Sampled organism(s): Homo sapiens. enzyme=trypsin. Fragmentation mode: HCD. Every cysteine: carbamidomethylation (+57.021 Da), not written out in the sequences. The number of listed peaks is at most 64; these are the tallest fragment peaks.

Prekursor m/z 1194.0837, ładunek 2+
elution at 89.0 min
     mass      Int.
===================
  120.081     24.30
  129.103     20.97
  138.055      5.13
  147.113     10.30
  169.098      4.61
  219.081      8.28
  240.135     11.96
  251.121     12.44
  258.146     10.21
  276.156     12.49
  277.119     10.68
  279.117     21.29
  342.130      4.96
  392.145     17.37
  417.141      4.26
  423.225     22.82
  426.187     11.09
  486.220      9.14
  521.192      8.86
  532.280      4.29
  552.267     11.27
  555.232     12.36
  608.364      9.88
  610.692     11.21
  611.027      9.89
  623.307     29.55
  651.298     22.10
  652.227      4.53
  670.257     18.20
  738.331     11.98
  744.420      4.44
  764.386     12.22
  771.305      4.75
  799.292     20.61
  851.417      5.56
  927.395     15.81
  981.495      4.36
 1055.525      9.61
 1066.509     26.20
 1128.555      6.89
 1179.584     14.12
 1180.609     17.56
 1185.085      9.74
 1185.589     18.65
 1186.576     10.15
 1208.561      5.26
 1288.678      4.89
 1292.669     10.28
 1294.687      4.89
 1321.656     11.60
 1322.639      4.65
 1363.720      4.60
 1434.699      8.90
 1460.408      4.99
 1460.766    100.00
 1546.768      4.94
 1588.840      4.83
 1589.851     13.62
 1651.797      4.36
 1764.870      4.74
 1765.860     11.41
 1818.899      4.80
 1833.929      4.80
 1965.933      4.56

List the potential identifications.
MFFEDEKPALLSQIDAEFEK
Conf.: firm

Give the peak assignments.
{"y1": 147.113, "y2": 276.156, "y3": 423.225, "y4": 552.267, "y5": 623.307, "y6": 738.331, "y7": 851.417, "y9": 1066.509, "y10": 1179.584, "y11": 1292.669, "y12": 1363.720, "y13": 1460.766, "y14": 1588.840, "y17^2": 981.495, "y19^2": 1128.555, "b2": 279.117, "b3": 426.187, "b4": 555.232, "b5": 670.257, "b6": 799.292, "b7": 927.395, "b10": 1208.561, "b11": 1321.656, "b15": 1764.870, "y1-H2O": 129.103, "y2-H2O": 258.146, "a2": 251.121, "a6": 771.305, "precursor-H2O^2": 1185.085, "internal PA": 169.098, "internal FE": 277.119, "internal FED": 392.145, "internal FEDE": 521.192, "immonium F": 120.081, "precursor-H2O^2 isotope": 1185.589}

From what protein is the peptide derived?
Cytoskeleton-associated protein 5 (CKAP5, Q14008), residues 792 to 811.